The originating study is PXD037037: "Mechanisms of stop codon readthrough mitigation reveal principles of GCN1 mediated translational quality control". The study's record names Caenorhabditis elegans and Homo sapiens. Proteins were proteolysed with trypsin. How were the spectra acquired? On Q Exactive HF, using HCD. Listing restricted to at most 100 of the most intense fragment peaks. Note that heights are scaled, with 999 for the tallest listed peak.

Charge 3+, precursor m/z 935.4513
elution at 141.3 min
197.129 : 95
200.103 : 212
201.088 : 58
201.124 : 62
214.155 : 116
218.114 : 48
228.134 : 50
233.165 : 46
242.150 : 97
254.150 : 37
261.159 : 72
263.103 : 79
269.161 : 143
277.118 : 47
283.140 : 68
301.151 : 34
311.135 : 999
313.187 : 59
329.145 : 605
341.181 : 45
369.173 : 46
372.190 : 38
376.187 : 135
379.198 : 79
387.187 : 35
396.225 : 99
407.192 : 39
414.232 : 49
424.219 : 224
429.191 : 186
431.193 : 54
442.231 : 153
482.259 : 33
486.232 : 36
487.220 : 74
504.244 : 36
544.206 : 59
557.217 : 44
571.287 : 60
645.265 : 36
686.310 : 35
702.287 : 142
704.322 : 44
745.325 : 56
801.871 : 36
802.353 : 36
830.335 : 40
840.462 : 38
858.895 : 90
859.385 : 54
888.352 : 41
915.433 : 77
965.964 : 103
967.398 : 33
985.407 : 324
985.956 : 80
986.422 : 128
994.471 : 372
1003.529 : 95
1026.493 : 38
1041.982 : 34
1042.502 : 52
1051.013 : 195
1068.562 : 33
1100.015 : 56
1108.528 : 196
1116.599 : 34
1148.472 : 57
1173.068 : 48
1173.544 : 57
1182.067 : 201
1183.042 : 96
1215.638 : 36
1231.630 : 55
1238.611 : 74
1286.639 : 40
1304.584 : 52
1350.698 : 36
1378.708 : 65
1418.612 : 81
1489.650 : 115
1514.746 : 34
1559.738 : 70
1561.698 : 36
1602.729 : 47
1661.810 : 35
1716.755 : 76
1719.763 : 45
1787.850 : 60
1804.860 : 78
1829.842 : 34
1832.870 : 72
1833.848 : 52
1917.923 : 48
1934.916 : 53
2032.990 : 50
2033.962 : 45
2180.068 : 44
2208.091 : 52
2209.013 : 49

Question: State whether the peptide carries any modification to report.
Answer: Yep: carbamidomethylation on C23.

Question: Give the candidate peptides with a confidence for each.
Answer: EAQLFDIGTLNLANRYPGEGTDC[+57.0215]IH, 0.99

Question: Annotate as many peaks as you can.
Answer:
269.161	y2
429.191	y3
645.265	y5
702.287	y6
888.352	y8
985.407	y9
1148.472	y10
1304.584	y11
1418.612	y12
1489.650	y13
745.325	y13++
1602.729	y14
801.871	y14++
1716.755	y15
858.895	y15++
1829.842	y16
915.433	y16++
965.964	y17++
994.471	y18++
1051.013	y19++
1108.528	y20++
1182.067	y21++
1238.611	y22++
201.088	b2
329.145	b3
442.231	b4
704.322	b6
967.398	y9-H2O
985.956	y18-NH3++
1042.502	y19-NH3++
1100.015	y20-NH3++
1173.068	y21-H2O++
1173.544	y21-NH3++
311.135	b3-H2O
424.219	b4-H2O
571.287	b5-H2O
686.310	b6-H2O
301.151	a3
414.232	a4
200.103	internal AQ
214.155	internal QL-CO
228.134	internal LN
233.165	internal LF-CO
242.150	internal QL
261.159	internal LF
263.103	internal FD
313.187	internal AQL
376.187	internal LFD
387.187	internal DIGT
504.244	internal QLFD
557.217	internal PGEGTD

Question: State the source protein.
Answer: TransThyretin-Related family domain (ttr-24, Q9XXR4, Caenorhabditis elegans), residues 117 to 141.

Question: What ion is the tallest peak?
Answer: You are looking at b3-H2O at m/z 311.135, which corresponds to the first 3 residues (EAQ), charge 1+ after loss of water.

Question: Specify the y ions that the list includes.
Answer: y2, y3, y5, y6, y8, y9, y10, y11, y12, y13, y14, y15, y16, y17, y18, y19, y20, y21 and y22.